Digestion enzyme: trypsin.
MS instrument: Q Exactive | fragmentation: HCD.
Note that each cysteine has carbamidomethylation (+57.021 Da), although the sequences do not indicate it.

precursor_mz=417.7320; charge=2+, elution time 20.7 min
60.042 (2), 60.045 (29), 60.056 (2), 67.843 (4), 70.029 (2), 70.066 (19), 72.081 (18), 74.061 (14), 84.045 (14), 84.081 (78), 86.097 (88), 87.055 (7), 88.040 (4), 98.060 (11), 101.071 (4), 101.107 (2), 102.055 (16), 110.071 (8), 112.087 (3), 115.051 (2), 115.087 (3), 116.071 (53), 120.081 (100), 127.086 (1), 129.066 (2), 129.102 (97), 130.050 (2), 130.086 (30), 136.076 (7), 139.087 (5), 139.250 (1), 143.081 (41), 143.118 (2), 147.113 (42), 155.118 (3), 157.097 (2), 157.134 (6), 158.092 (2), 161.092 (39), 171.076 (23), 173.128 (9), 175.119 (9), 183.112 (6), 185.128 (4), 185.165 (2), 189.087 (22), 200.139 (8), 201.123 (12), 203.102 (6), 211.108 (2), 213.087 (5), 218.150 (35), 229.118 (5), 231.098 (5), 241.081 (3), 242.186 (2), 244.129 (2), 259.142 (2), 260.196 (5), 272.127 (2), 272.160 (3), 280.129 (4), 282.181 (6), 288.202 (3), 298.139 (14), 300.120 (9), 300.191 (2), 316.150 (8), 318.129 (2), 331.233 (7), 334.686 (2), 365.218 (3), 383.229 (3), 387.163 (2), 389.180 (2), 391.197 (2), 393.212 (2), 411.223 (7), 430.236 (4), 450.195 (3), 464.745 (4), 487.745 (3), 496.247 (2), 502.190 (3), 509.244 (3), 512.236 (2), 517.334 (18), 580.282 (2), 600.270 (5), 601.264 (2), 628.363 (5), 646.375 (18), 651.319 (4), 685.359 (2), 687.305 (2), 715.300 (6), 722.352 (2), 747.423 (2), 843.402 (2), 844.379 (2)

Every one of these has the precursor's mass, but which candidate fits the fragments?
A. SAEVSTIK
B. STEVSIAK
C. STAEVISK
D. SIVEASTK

STEVSIAK, choice B.

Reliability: confident, 99%
Labelled peaks:
m/z 60.045: a1
m/z 72.081: imm V
m/z 74.061: imm T
m/z 84.045: imm E-H2O
m/z 84.081: imm K-NH3
m/z 86.097: imm L/I
m/z 101.107: imm K
m/z 102.055: imm E
m/z 129.102: y1-H2O
m/z 130.086: y1-NH3
m/z 147.113: y1
m/z 161.092: a2
m/z 171.076: b2-H2O
m/z 189.087: b2
m/z 200.139: y2-H2O
m/z 201.123: y2-NH3
m/z 218.150: y2
m/z 272.160: internal SIA
m/z 282.181: internal VSI-H2O
m/z 298.139: internal EVS-H2O
m/z 300.120: b3-H2O
m/z 300.191: internal VSI
m/z 316.150: internal EVS
m/z 318.129: b3
m/z 331.233: y3
m/z 517.334: y5
m/z 628.363: y6-H2O
m/z 646.375: y6
m/z 747.423: y7